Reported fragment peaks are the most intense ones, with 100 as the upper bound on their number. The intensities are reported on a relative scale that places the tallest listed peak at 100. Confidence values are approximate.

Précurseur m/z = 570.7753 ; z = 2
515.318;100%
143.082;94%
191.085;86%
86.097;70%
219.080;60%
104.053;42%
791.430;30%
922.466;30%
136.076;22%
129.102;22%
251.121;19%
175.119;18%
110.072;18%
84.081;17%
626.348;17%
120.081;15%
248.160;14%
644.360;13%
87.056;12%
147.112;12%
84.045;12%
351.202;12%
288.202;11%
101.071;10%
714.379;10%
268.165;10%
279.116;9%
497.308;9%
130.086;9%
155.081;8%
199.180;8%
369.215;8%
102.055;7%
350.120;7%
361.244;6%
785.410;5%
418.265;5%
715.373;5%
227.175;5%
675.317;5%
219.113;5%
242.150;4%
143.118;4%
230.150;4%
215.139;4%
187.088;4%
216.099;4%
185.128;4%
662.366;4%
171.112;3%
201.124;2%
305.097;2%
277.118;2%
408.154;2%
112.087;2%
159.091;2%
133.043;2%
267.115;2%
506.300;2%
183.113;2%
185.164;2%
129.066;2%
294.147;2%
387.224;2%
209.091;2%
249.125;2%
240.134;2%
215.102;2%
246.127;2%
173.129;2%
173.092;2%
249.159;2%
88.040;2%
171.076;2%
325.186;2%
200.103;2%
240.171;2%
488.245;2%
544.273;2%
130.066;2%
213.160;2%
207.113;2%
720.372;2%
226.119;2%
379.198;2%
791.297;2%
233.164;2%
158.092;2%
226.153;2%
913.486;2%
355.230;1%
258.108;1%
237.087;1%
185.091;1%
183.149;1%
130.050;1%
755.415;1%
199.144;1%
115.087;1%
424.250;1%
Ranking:
  SMMFEPGLTK, probability 99%
Modified residues: none; Monoisotopic mass: 1139.5355 Da; Precursor error: +0.5 ppm; Intensity explained: 66%; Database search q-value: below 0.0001; Protein: Death-associated protein kinase 1 (Dapk1, Q80YE7); Residues: 762-771; Order not shown by the fragments: S1-M2
Peak labels:
| m/z | ion |
|---|---|
| 84.05 | imm(E-H2O) |
| 84.08 | imm(K-NH3) |
| 86.10 | imm(L/I) |
| 102.06 | imm(E) |
| 104.05 | imm(M) |
| 120.08 | imm(F) |
| 129.10 | y1-H2O |
| 130.09 | y1-NH3 |
| 143.12 | int. GL-CO |
| 147.11 | y1 |
| 155.08 | int. PG |
| 171.11 | int. GL |
| 191.09 | a2 |
| 215.14 | int. LT |
| 219.08 | b2 |
| 230.15 | y2-H2O |
| 248.16 | y2 |
| 249.13 | int. FE-CO |
| 249.16 | y5-H2O 2+ |
| 251.12 | int. MF-CO |
| 268.17 | int. PGL |
| 277.12 | int. FE |
| 279.12 | int. MF |
| 350.12 | b3 |
| 361.24 | y3 |
| 369.22 | int. PGLT |
| 418.27 | y4 |
| 497.31 | y5-H2O |
| 515.32 | y5 |
| 626.35 | y6-H2O |
| 644.36 | y6 |
| 791.43 | y7 |
| 922.47 | y8 |

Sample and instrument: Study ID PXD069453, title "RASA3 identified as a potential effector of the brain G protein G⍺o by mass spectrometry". Source species: Mus musculus. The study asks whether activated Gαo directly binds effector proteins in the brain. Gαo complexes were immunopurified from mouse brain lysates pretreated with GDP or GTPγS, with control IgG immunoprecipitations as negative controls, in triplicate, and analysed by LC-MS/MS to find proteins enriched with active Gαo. Experimental condition: material: whole brain lysate immunoprecipitate; treatment: control IgG IP; extract: gel plug in-gel tryptic digest. The protease here was trypsin. Spectra were acquired on Q Exactive Plus.